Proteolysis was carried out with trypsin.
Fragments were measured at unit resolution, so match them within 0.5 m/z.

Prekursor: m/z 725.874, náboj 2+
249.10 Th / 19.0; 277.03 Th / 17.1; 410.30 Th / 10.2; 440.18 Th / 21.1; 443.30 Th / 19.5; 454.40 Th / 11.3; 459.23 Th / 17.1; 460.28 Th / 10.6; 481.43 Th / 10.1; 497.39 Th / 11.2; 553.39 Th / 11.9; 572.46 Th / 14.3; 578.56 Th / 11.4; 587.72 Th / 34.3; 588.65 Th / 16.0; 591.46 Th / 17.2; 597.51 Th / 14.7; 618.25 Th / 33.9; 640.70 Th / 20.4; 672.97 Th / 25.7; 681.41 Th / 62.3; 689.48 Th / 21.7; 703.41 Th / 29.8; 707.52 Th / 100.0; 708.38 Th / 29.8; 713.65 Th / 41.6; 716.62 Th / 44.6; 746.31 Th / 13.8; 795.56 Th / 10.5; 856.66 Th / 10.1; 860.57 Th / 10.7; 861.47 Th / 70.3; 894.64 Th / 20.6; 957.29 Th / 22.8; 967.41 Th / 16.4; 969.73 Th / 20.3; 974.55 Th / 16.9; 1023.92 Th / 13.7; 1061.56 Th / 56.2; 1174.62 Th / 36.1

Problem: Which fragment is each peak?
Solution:
249.10: a2
443.30: y4-17
459.23: b4-18
460.28: y4
572.46: b5-18
587.72: y11^2+
618.25: y6
716.62: parent-18^2+
746.31: y7
861.47: y8
974.55: y9
1061.56: y10
1174.62: y11

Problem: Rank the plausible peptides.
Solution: YILSIDQGTTSSR(+10.01)
Confidence: almost certain

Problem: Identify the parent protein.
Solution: Glycerol kinase (glpK, A6QGJ8), residues 4 to 16.